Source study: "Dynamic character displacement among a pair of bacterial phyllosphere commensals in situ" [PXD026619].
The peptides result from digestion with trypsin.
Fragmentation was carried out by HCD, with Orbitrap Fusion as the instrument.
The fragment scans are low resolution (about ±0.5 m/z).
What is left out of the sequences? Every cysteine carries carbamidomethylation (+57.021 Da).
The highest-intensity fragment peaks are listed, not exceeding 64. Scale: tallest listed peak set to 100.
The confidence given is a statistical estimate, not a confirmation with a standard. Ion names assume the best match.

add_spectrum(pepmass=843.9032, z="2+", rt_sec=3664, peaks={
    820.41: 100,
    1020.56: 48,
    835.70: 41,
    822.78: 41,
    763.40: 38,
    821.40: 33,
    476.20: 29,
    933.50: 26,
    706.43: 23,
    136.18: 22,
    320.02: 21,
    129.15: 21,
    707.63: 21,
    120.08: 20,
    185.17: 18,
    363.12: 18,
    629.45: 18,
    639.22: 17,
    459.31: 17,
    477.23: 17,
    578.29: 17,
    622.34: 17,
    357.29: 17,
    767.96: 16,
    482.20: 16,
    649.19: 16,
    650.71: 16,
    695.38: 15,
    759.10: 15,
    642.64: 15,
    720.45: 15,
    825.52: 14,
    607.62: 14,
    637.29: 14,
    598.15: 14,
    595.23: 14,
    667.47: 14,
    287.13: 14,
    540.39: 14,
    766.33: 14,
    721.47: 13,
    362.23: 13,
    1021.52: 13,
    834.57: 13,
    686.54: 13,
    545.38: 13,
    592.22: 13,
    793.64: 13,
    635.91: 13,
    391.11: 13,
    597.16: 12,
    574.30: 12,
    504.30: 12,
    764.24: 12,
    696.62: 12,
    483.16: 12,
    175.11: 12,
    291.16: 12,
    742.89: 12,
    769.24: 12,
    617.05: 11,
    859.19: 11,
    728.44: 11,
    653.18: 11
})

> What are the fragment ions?
y3 +SGK at 291.16; y4 +A at 362.23; y5 +D at 477.23; y6 +T at 578.29; y8 +GA at 706.43; y9 +G at 763.40; y10 +G at 820.41; y11 +L at 933.50; y12 +S at 1020.56; b2 +LA at 185.17; b4 +DG at 357.29; b5 +F at 504.30; b6 +Y at 667.47; y1-H2O at 129.15; a5 at 476.20; imm(F) at 120.08; imm(Y) at 136.18; y9 isotope at 764.24; y10 isotope at 821.40; y12 isotope at 1021.52

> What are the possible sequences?
LADGFYSLGGGATDASGK (prob. 0.99)

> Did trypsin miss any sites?
Zero missed sites.